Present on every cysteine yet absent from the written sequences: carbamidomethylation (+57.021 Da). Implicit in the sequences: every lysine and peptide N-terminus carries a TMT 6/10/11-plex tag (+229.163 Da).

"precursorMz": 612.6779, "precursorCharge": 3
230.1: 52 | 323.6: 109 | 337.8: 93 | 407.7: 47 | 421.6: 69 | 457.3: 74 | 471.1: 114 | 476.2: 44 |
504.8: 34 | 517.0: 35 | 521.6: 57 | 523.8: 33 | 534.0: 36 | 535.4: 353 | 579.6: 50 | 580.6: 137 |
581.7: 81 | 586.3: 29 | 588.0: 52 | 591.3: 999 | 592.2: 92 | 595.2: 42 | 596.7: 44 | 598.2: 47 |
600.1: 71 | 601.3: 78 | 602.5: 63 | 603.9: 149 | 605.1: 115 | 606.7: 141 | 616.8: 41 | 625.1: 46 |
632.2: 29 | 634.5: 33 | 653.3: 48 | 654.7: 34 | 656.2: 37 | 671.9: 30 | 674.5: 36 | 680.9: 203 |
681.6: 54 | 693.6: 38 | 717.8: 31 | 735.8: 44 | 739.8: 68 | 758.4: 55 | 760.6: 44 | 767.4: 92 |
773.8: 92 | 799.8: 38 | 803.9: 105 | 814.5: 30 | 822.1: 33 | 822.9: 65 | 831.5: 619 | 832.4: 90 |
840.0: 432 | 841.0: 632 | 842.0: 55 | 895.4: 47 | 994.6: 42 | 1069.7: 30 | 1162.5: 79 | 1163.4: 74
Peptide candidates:
* SKPAVQYQWDR [0.99]
Modified residues: only the fixed ones | Elemental formula: C78[13C]8H132N20[15N]2O22 | Matched intensity: 30% | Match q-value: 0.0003 | From protein: Endothelial cell-selective adhesion molecule (ESAM, Q96AP7) | Protein positions: 179-189 | Protein's organism: Homo sapiens
Fragment ions:
230.1: 52 <n/a> | 323.6: 109 <n/a> | 337.8: 93 <b2 2+> | 407.7: 47 <n/a> | 421.6: 69 <n/a> | 457.3: 74 <n/a> | 471.1: 114 <b5 2+> | 476.2: 44 <y3> |
504.8: 34 <n/a> | 517.0: 35 <n/a> | 521.6: 57 <n/a> | 523.8: 33 <n/a> | 534.0: 36 <n/a> | 535.4: 353 <b6 2+> | 579.6: 50 <n/a> | 580.6: 137 <n/a> |
581.7: 81 <n/a> | 586.3: 29 <n/a> | 588.0: 52 <n/a> | 591.3: 999 <n/a> | 592.2: 92 <n/a> | 595.2: 42 <n/a> | 596.7: 44 <n/a> | 598.2: 47 <n/a> |
600.1: 71 <n/a> | 601.3: 78 <n/a> | 602.5: 63 <n/a> | 603.9: 149 <n/a> | 605.1: 115 <n/a> | 606.7: 141 <p-H2O 3+> | 616.8: 41 <b7 2+> | 625.1: 46 <n/a> |
632.2: 29 <n/a> | 634.5: 33 <n/a> | 653.3: 48 <n/a> | 654.7: 34 <n/a> | 656.2: 37 <n/a> | 671.9: 30 <n/a> | 674.5: 36 <b2> | 680.9: 203 <b8 2+> |
681.6: 54 <n/a> | 693.6: 38 <n/a> | 717.8: 31 <n/a> | 735.8: 44 <n/a> | 739.8: 68 <n/a> | 758.4: 55 <n/a> | 760.6: 44 <y10 2+> | 767.4: 92 <y5> |
773.8: 92 <b9 2+> | 799.8: 38 <n/a> | 803.9: 105 <n/a> | 814.5: 30 <n/a> | 822.1: 33 <n/a> | 822.9: 65 <n/a> | 831.5: 619 <b10 2+> | 832.4: 90 <n/a> |
840.0: 432 <n/a> | 841.0: 632 <n/a> | 842.0: 55 <n/a> | 895.4: 47 <y6> | 994.6: 42 <n/a> | 1069.7: 30 <b6> | 1162.5: 79 <y9> | 1163.4: 74 <n/a>

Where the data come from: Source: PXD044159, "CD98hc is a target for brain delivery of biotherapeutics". The analysed material came from Homo sapiens. Peptides were generated by digestion with trypsin. Fragmentation by CID; spectra measured on Orbitrap Fusion. Fragment masses are of low resolution, good to about 0.5 m/z.